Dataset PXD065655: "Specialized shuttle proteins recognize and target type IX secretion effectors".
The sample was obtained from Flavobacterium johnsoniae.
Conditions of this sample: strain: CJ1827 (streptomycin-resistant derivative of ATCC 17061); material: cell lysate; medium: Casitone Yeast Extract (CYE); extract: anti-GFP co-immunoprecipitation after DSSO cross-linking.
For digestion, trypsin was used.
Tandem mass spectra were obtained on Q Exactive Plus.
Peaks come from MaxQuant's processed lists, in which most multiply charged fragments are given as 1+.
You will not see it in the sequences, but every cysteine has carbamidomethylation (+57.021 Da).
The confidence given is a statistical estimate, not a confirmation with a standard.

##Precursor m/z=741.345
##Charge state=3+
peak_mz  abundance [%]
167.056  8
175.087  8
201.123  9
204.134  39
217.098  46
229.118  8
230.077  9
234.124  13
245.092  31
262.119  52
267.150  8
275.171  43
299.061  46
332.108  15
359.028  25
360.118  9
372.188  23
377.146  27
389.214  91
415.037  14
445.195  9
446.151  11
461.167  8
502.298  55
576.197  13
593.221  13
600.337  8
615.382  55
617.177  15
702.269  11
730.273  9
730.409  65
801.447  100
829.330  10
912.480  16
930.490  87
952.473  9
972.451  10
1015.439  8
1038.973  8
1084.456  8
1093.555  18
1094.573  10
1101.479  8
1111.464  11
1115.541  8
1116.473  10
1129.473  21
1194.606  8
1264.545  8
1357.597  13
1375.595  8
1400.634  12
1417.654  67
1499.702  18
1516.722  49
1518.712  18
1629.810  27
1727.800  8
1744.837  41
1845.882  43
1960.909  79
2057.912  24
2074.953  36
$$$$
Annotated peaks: no ion series assigned
Plausible peptides: no peptide assigned
Measured neutral mass: 2221.013 Da